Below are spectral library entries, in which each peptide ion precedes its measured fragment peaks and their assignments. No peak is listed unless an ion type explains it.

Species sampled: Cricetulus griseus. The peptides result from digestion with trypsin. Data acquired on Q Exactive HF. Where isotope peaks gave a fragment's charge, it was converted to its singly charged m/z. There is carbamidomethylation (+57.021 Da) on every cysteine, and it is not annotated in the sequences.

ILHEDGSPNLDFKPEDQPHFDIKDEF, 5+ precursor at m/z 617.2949
166.0856  13 [y1], 199.1801  14 [a2], 277.1179  31 [y2-18], 342.1289  16 [int. PED],
364.2335  20 [b3], 440.2110  21 [int. PNLD], 470.1830  13 [int. PEDQ], 538.2493  17 [y4],
651.3293  17 [y5], 665.3243  22 [b6], 724.3576  15 [a7], 734.3475  29 [b7-18],
752.3533  57 [b7], 766.3610  15 [y6], 913.4254  16 [y7], 963.4507  17 [b9],
1050.4832  13 [y8], 1147.5352  52 [y9], 1257.5751  18 [y10-18], 1616.7174  100 [y13],
2234.0359  20 [y18]
Reliability: 99%

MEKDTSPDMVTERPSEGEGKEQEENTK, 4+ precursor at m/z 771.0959
147.1128  8 [y1], 185.0924  6 [int. SP], 186.1236  5 [int. GK], 213.0868  13 [int. PD],
216.0979  5 [int. NT], 233.0950  12 [a2], 244.1298  5 [int. KD], 248.1607  7 [y2],
261.0899  8 [b2], 344.1296  7 [int. PDM], 362.2027  7 [y3], 473.2345  5 [y4-18],
491.2469  9 [y4], 504.2121  12 [b4], 620.2881  10 [y5], 731.3230  9 [y6-17],
748.3475  11 [y6], 877.3880  21 [y7], 904.3807  8 [b8], 965.4472  9 [y17-18(2+)],
965.9350  5 [y17-17(2+)], 1062.5089  20 [y9], 1147.0265  5 [y20(2+)], 1230.5598  6 [y11-18],
1947.8899  47 [y17], 2046.9603  31 [y18], 2159.9885  6 [y19-18], 2178.0005  42 [y19],
2372.0798  17 [y21-18], 2390.0767  100 [y21], 2578.1714  7 [y23], 2821.2795  15 [y25]
Reliability: 99%